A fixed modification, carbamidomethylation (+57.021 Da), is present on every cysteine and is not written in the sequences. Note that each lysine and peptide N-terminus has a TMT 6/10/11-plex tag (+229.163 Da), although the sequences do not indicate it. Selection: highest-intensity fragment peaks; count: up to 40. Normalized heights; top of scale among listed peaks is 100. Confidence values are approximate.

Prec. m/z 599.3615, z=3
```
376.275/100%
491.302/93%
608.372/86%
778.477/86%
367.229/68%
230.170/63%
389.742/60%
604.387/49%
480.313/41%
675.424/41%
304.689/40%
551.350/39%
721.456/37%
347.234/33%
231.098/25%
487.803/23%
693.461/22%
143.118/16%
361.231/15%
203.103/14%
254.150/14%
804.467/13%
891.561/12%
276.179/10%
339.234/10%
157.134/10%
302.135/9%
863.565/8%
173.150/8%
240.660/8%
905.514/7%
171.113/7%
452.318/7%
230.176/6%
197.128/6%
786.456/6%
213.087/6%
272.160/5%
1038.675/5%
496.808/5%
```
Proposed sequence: HLAGLGLTEAIDK (confidence 0.99)
Modified residues: only the fixed ones; Molecular formula: C75[13C]8H140N18[15N]2O23; Calculated monoisotopic mass: 1795.0609 Da; Precursor mass error: +1.0 ppm; Source protein: Serpin H1 (SERPINH1, P50454); Residues: 320-332; Order taken from the database: none
Interpreted peaks: int(GL-CO) = 143.118 | int(GL) = 171.113 | int(TE-CO) = 203.103 | int(TE-H2O) = 213.087 | cleaved tag = 230.170 | int(TE) = 231.098 | b2²⁺ = 240.660 | int(GLT-H2O) = 254.150 | int(GLT) = 272.160 | b3²⁺ = 276.179 | int(TEA) = 302.135 | b4²⁺ = 304.689 | a1 = 339.234 | b5²⁺ = 361.231 | b1 = 367.229 | y1 = 376.275 | b6²⁺ = 389.742 | a2 = 452.318 | b2 = 480.313 | b8-H2O²⁺ = 487.803 | y2 = 491.302 | b8²⁺ = 496.808 | b3 = 551.350 | y3 = 604.387 | b4 = 608.372 | y4 = 675.424 | a5 = 693.461 | b5 = 721.456 | b6 = 778.477 | y5-H2O = 786.456 | y5 = 804.467 | a7 = 863.565 | b7 = 891.561 | y6 = 905.514

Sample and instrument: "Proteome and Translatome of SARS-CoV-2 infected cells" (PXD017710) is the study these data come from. Source species: Homo sapiens. The sample: run type: fraction series; material: cells; fraction: 5. The enzyme used for digestion was trypsin. For these measurements the instrument was Q Exactive HF and fragmentation was done by HCD.